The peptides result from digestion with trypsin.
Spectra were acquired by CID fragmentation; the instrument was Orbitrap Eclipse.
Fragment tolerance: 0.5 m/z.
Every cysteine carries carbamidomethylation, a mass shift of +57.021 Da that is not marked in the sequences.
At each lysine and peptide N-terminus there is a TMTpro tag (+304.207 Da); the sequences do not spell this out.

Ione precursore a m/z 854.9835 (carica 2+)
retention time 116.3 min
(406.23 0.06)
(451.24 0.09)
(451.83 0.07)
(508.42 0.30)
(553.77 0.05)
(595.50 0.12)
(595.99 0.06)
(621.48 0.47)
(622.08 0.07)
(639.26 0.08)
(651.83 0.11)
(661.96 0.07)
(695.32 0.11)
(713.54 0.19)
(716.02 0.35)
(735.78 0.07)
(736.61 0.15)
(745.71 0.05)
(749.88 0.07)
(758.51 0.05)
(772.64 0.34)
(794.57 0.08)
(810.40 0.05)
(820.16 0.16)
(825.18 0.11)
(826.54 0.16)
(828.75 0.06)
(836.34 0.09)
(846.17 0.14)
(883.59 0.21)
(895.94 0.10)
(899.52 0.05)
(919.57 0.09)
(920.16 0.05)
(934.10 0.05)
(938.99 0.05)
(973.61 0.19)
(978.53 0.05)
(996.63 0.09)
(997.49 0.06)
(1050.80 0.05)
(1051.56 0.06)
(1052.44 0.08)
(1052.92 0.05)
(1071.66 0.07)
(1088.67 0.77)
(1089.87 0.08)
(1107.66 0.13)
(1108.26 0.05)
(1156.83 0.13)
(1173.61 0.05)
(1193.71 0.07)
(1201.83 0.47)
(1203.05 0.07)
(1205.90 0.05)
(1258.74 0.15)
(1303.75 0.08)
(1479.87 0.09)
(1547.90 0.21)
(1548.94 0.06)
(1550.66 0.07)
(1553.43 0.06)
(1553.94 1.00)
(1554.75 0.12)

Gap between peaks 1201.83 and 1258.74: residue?
Between the peaks lies a gap of 56.91, matching glycine (G), for which the residue mass is 57.02.

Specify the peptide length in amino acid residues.
Number of residues: 9.

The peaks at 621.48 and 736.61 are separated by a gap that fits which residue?
The difference is 115.13, which corresponds to aspartate (D), residue mass 115.03.

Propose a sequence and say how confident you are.
TFCLFDIGK (very strong, 99%)

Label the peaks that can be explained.
ion	m/z
b6	1088.67
y3	621.48
b7	1201.83
y2	508.42
y5	883.59
b3	713.54
b5	973.61
b4	826.54
y4	736.61
b8	1258.74
precursor-H2O²⁺	846.17
y7	1156.83
b3-H2O	695.32
y1	451.24
y6	996.63
y8	1303.75
b1	406.23
y6+i	997.49

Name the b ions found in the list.
b1, b3, b4, b5, b6, b7 and b8.